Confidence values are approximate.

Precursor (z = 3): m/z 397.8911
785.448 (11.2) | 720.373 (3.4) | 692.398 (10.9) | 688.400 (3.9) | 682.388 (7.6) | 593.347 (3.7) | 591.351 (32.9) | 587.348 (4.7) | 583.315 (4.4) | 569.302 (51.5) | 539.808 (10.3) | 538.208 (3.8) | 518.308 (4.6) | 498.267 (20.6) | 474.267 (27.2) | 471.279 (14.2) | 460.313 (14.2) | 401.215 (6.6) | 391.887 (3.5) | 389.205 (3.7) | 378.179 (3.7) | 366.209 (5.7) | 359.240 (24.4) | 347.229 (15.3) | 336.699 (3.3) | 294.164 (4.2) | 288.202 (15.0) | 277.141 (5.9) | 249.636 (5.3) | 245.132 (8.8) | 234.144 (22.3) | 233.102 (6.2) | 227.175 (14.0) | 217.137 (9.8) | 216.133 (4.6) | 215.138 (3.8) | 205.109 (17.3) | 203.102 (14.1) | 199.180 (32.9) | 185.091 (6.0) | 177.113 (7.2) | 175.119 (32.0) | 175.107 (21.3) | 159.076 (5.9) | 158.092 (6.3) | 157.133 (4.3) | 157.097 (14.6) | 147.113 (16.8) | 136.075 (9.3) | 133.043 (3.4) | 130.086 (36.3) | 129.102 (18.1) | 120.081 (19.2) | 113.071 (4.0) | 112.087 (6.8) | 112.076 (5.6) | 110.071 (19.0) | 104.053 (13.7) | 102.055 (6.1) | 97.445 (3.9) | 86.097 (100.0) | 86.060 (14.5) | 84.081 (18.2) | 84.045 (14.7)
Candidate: (+42.01)-AHRPTLDALR
ID confidence: medium, 80%
Close rivals: none of these [very low, 20%]
Precursor neutral mass: 1190.651 Da
Annotation: y1 175.119 | y2 288.202 | y3 359.240 | y4 474.267 | y5 587.348 | y6 688.400 | y7 785.448 | y8++ 471.279 | y9++ 539.808 | y1-NH3 158.092 | b2-H2O 233.102 | b3-H2O 389.205 | a1 86.060 | precursor-H2O+++ 391.887 | Imm-L/I 86.097 | Imm-H 110.071 | Imm-R-NH3 112.087

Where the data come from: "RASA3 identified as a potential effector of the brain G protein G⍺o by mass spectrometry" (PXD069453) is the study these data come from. The sample comes from Mus musculus. The sample: material: whole brain lysate immunoprecipitate; treatment: anti-Gαo IP, GDP; dose: 100 µM nucleotide; extract: gel plug in-gel tryptic digest. Cleavage enzyme: trypsin. Instrument: Q Exactive Plus; fragmentation: HCD.